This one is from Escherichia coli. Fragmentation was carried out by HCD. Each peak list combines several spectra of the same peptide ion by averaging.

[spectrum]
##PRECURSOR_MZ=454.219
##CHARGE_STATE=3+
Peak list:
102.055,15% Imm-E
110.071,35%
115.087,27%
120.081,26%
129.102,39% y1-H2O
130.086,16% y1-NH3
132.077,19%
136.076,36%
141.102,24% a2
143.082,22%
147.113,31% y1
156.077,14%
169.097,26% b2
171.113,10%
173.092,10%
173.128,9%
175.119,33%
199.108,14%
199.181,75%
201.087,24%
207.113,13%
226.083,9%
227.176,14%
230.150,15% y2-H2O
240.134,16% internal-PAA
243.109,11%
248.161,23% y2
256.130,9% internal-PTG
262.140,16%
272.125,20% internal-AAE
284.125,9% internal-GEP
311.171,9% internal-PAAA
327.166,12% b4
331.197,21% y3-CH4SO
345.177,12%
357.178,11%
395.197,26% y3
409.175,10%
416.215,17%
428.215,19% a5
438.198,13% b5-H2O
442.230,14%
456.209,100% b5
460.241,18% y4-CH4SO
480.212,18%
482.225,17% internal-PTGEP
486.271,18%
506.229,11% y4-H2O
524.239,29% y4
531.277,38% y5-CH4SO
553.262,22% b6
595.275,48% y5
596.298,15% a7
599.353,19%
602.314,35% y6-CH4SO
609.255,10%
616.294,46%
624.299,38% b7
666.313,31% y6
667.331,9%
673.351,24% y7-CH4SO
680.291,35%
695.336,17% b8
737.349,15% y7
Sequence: APTGEPAAAAEM[Oxidation]TK
Probability correct: 99%
Modified residues: oxidation on M12
Chemical formula: C56H93N15O22S
Explained intensity: 56%
Protein match: 5-methyltetrahydropteroyltriglutamate--homocysteine methyltransferase (metE, P25665)
Residues: 104-117
Species: Escherichia coli